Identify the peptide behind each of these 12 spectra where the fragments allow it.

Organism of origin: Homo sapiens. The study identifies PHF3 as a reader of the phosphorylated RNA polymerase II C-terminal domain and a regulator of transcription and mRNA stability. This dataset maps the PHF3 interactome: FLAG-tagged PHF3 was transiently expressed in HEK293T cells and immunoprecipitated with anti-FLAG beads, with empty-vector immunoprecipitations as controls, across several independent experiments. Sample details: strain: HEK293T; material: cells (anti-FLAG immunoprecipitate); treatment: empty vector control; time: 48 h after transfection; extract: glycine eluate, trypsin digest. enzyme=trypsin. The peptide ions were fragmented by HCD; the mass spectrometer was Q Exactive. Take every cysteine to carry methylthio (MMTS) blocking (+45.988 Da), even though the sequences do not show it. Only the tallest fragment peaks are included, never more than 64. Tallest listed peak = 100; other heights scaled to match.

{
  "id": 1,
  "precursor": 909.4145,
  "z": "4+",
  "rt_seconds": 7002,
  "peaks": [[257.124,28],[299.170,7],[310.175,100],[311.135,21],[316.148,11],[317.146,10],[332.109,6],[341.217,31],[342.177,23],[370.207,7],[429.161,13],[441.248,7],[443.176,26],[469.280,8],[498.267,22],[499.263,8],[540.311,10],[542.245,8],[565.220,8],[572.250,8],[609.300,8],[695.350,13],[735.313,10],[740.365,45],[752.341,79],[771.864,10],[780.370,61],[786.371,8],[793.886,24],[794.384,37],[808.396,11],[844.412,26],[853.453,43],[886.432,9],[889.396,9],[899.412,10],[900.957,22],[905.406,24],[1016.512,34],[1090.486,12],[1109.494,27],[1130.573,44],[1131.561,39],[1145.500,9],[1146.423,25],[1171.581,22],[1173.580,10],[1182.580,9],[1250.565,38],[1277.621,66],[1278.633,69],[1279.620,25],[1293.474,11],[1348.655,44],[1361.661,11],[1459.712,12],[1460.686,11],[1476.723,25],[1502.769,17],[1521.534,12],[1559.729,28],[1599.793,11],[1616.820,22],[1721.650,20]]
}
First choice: SIDDTSNFDEFPESDILKPTVATSNHPETDYK with a sodium ion in place of a proton (+21.982 Da); the site is not settled - uncertain, 40% / another sequence or form - uncertain, 60%
Ions assigned:
310.175: y2
752.341: y6
889.396: y7
1090.486: y9
1559.729: y14
780.370: y14²⁺
844.412: y15²⁺
900.957: y16²⁺
1171.581: y21²⁺
1145.500: y30³⁺
316.148: b3
1146.423: b10
1293.474: b11
1721.650: b15
735.313: y6-NH3
771.864: y14-NH3²⁺
332.109: internal ESD
429.161: internal PESD
443.176: internal PETD
542.245: internal PESDI

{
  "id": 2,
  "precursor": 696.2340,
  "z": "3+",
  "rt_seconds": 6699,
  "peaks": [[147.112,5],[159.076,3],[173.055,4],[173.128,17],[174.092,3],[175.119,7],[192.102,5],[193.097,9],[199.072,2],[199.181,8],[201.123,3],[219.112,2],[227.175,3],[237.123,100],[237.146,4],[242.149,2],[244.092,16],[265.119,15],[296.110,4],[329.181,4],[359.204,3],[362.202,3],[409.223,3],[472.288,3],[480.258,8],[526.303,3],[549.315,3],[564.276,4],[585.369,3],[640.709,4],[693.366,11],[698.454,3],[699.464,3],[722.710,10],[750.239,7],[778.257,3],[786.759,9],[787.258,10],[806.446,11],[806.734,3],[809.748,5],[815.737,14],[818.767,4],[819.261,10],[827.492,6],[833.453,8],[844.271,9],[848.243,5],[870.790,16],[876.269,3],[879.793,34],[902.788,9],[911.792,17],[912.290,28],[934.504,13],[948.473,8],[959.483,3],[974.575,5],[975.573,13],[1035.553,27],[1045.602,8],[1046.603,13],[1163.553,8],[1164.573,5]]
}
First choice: TYADYESVNECM(ox)EGVCK + a calcium ion in place of two protons (+37.947 Da) (site open) - outside chance, 30% / another sequence or form - favoured, 70%
Ions assigned:
147.112: y1
296.110: y2
818.767: y13²⁺
876.269: y14²⁺
911.792: y15²⁺
265.119: b2
786.759: y13-CH4SO²⁺
809.748: y13-H2O²⁺
844.271: y14-CH4SO²⁺
879.793: y15-CH4SO²⁺
902.788: y15-H2O²⁺
237.123: a2
787.258: y13-CH4SO²⁺ iso1
912.290: y15²⁺ iso1

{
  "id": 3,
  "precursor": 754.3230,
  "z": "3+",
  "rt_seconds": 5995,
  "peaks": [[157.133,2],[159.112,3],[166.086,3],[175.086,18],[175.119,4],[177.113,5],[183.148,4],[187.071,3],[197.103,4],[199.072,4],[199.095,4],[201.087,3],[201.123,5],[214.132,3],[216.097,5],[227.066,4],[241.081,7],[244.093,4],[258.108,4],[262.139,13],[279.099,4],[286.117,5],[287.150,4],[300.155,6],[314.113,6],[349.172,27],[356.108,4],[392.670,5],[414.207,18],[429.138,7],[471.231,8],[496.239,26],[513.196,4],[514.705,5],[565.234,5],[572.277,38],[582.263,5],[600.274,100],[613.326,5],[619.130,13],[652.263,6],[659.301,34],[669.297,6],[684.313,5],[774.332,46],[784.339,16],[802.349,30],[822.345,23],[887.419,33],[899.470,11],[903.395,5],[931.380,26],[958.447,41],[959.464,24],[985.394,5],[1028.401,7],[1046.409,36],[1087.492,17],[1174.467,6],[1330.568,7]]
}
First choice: GRAEGEW(ox)EDQEALDYFSDK - probable, 90%
Modified residues: oxidation on W7; Matched intensity: 82%; Bond coverage: 15 of 18
Ions assigned:
262.139: y2
349.172: y3
175.086: y3²⁺
496.239: y4
659.301: y5
774.332: y6
887.419: y7
958.447: y8
1087.492: y9
1330.568: y11
214.132: b2
414.207: b4
471.231: b5
600.274: b6
802.349: b7
931.380: b8
1046.409: b9
1174.467: b10
652.263: b11²⁺
166.086: y3-H2O²⁺
822.345: y13-H2O²⁺
197.103: b2-NH3
199.095: b4-NH3²⁺
582.263: b6-H2O
784.339: b7-H2O
392.670: b7-H2O²⁺
1028.401: b9-H2O
514.705: b9-H2O²⁺
572.277: a6
903.395: a8
187.071: internal EG
201.087: internal AE
216.097: internal DQ-CO
244.093: internal DQ
258.108: internal QE
279.099: internal DY
300.155: internal ALD
513.196: internal DYFS

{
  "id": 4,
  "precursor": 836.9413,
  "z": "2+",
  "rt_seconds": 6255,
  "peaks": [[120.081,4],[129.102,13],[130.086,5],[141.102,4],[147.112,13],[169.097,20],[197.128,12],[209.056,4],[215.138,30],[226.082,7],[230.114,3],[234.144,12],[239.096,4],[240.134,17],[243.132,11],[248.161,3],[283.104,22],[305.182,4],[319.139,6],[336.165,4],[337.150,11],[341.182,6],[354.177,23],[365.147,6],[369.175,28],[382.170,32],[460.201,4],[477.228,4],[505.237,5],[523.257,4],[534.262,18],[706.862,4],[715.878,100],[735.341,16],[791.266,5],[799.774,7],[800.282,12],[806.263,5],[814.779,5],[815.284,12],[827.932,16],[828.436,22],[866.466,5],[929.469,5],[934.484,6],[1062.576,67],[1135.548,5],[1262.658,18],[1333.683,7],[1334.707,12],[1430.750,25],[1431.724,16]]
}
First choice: ELPAAEPVLSPLEGTK with a sodium ion in place of a proton (+21.982 Da); the site is not settled - probable, 90%
Ions assigned:
147.112: y1
248.161: y2
305.182: y3
866.466: y8
1062.576: y10
1262.658: y12
1333.683: y13
1430.750: y14
715.878: y14²⁺
243.132: b2
129.102: y1-H2O
130.086: y1-NH3
706.862: y14-H2O²⁺
215.138: a2
827.932: parent-H2O²⁺
828.436: parent-NH3²⁺
141.102: internal PA-CO
169.097: internal PA
197.128: internal PV
240.134: internal PAA
369.175: internal PAAE

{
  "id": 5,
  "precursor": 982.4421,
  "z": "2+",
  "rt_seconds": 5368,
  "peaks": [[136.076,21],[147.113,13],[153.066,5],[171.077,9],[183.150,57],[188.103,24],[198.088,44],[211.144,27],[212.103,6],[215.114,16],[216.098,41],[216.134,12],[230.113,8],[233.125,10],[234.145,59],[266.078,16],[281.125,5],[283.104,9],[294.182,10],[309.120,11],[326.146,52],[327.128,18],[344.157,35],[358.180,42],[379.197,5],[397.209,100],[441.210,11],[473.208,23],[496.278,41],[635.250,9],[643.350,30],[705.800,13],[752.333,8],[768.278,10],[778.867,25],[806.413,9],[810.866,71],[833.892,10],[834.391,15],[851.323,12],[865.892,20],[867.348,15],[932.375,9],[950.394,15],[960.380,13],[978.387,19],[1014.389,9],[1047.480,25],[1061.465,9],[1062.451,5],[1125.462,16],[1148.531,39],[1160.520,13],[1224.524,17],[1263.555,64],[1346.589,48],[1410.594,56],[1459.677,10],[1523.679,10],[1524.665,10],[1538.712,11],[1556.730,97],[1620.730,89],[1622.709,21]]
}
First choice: MQNQRGS(ph)GSVVGELMYK - outside chance, 25% / MQNQRGSGS(ph)VVGELMYK - outside chance, 15% / another sequence or form - uncertain, 60%
The peaks do not settle the modification site.
Ions assigned for the first candidate:
147.113: y1
1125.462: b10
1224.524: b11
1410.594: b13
705.800: b13²⁺
1523.679: b14
1263.555: b12-H2O
1556.730: b15-H3PO4
778.867: b15-H3PO4²⁺
136.076: immonium Y

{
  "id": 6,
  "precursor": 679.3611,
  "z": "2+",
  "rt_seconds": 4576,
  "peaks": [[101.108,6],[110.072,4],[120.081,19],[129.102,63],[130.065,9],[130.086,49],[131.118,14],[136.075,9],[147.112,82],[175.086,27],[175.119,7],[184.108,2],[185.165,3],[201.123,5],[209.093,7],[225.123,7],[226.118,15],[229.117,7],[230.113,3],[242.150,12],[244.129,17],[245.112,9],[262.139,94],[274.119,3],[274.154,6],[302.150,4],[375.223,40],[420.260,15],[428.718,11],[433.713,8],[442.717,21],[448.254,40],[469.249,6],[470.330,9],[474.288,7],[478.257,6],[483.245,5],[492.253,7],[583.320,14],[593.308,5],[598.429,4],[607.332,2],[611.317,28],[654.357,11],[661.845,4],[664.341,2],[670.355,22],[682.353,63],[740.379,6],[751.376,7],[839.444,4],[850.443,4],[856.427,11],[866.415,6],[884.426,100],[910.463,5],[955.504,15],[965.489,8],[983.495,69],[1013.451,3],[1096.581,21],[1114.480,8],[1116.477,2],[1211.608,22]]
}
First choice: none found

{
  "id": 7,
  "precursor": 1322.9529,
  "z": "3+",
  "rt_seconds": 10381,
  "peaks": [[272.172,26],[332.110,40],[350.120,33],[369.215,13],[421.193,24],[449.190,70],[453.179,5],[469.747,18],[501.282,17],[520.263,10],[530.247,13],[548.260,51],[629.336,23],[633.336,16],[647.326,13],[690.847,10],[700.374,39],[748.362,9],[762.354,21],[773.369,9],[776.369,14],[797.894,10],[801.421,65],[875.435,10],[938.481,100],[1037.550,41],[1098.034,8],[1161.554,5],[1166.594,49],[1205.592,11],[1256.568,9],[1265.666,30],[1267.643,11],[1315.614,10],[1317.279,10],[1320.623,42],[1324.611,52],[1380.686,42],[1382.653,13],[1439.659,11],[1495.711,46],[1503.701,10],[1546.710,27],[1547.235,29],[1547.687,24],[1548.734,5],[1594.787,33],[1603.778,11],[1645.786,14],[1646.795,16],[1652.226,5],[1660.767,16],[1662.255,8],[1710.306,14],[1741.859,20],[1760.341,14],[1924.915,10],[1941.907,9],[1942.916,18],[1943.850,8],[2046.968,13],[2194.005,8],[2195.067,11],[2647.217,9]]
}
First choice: VTCVVVDISKDDPEVQFSW(diox)FVDDVEVHTAQTQPR - probable, 85% / another sequence or form - outside chance, 15%
Modified residues: dioxidation on W19; Matched intensity: 80%; Bond coverage: 25 of 33
Ions assigned:
272.172: y2
501.282: y4
629.336: y5
700.374: y6
801.421: y7
938.481: y8
469.747: y8²⁺
1037.550: y9
1166.594: y10
1265.666: y11
633.336: y11²⁺
1380.686: y12
690.847: y12²⁺
1495.711: y13
748.362: y13²⁺
1594.787: y14
797.894: y14²⁺
1741.859: y15
2046.968: y17
2194.005: y18
1161.554: y19²⁺
2647.217: y22
1660.767: y28²⁺
1710.306: y29²⁺
350.120: b3
449.190: b4
548.260: b5
647.326: b6
762.354: b7
875.435: b8
1205.592: b11
1320.623: b12
1546.710: b14
1645.786: b15
1941.907: y16-H2O
1942.916: y16-NH3
1315.614: y22-NH3²⁺
332.110: b3-H2O
530.247: b5-H2O
421.193: a4
520.263: a5
1317.279: parent-NH3³⁺
453.179: internal FSW(diox)
1646.795: b15 iso1

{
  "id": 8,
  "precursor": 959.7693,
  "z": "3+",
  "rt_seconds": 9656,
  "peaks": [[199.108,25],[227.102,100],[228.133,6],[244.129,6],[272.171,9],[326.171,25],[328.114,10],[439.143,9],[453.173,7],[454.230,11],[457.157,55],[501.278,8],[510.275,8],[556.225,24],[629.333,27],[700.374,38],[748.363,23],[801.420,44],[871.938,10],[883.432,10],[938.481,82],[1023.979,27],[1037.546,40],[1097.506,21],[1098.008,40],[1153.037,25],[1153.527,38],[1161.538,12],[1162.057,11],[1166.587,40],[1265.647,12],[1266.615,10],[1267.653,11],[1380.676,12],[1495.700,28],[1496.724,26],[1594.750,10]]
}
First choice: DDPEVQFSW(diox)FVDDVEVHTAQTQPR - probable, 85% / another sequence or form - outside chance, 15%
Modified residues: dioxidation on W9; Matched intensity: 85%; Bond coverage: 16 of 23
Ions assigned:
272.171: y2
501.278: y4
629.333: y5
700.374: y6
801.420: y7
938.481: y8
1037.546: y9
1166.587: y10
1265.647: y11
1380.676: y12
1495.700: y13
748.363: y13²⁺
1023.979: y17²⁺
1097.506: y18²⁺
1161.538: y19²⁺
328.114: b3
457.157: b4
556.225: b5
510.275: y9-H2O²⁺
1153.037: y19-NH3²⁺
439.143: b4-H2O
199.108: internal PE-CO
227.102: internal PE
228.133: internal VQ
326.171: internal PEV
453.173: internal FSW(diox)
454.230: internal PEVQ
1098.008: y18²⁺ iso1

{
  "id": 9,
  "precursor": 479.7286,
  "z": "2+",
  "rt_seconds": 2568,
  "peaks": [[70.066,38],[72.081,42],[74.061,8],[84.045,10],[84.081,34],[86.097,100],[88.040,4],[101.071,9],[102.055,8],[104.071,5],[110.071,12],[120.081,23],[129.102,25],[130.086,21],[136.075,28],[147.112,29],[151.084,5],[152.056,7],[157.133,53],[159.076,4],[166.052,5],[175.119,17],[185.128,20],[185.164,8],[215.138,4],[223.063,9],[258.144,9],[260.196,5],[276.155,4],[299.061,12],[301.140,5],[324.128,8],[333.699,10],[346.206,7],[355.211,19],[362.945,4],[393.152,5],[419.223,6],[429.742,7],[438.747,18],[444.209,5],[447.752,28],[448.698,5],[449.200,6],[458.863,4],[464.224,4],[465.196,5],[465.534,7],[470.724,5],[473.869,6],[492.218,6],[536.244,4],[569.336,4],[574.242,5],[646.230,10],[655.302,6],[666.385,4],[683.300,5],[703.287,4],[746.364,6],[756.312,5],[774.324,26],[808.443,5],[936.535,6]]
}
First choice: ALAEFEEK, carrying a sodium ion in place of a proton (+21.982 Da) at an undetermined site - probable, 90%
Ions assigned:
147.112: y1
276.155: y2
574.242: y4
703.287: y5
774.324: y6
444.209: y7²⁺
185.128: b2
683.300: b6
129.102: y1-H2O
130.086: y1-NH3
258.144: y2-H2O
756.312: y6-H2O
157.133: a2
655.302: a6
470.724: parent-H2O²⁺
84.045: immonium E-H2O
84.081: immonium K-NH3
86.097: immonium L/I
102.055: immonium E
120.081: immonium F

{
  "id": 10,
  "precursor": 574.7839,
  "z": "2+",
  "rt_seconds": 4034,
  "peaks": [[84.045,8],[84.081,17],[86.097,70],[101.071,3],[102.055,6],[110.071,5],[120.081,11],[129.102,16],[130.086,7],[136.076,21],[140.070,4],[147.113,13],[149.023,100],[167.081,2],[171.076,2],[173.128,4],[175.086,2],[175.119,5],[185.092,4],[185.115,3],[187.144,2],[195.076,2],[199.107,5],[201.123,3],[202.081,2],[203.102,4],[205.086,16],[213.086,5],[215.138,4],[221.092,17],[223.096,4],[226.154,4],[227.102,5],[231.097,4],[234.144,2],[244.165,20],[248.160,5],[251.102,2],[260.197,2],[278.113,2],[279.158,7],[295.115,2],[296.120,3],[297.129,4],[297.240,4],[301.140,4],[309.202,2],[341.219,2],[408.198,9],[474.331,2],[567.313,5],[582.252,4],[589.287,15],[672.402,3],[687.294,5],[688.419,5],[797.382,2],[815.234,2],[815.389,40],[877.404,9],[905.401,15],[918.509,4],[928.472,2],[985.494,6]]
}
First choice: YGIPEPPEPK and a sodium ion in place of a proton (+21.982 Da), position not fixed by the fragments - probable, 90%
Ions assigned:
147.113: y1
244.165: y2
567.313: y5
815.389: y7
408.198: y7²⁺
928.472: y8
985.494: y9
221.092: b2
582.252: b5
905.401: b8
129.102: y1-H2O
130.086: y1-NH3
226.154: y2-H2O
797.382: y7-H2O
877.404: a8
199.107: internal PE-CO
227.102: internal PE
84.045: immonium E-H2O
84.081: immonium K-NH3
86.097: immonium L/I
102.055: immonium E
136.076: immonium Y

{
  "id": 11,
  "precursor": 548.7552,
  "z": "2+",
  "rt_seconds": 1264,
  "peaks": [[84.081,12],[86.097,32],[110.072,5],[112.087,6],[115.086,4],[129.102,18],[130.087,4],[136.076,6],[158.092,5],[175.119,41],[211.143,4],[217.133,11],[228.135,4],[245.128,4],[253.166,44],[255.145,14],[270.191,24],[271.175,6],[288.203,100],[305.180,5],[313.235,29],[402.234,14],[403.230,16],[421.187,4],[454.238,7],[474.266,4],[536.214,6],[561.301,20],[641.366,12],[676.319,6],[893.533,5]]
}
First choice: LRCDSADLR at M+2 - probable, 90%
Modified residues: only the fixed ones; Matched intensity: 64%; Bond coverage: 7 of 8
Ions assigned:
175.119: y1
288.203: y2
403.230: y3
474.266: y4
561.301: y5
676.319: y6
270.191: b2
158.092: y1-NH3
271.175: y2-NH3
253.166: b2-NH3
86.097: immonium L/I
112.087: immonium R-NH3

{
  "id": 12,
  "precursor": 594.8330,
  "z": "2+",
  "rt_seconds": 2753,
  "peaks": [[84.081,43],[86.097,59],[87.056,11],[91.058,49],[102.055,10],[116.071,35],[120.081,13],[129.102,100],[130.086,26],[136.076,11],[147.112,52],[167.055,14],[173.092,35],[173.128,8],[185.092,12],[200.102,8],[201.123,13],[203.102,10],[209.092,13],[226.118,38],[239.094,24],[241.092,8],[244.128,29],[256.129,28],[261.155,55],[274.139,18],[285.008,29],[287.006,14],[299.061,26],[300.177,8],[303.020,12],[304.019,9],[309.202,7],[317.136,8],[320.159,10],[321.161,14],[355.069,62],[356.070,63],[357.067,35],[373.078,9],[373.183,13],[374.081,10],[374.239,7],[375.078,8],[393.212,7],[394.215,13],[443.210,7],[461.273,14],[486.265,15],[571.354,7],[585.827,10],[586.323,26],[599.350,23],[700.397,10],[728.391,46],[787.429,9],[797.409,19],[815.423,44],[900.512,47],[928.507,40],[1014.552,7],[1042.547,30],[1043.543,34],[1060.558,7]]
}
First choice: unknown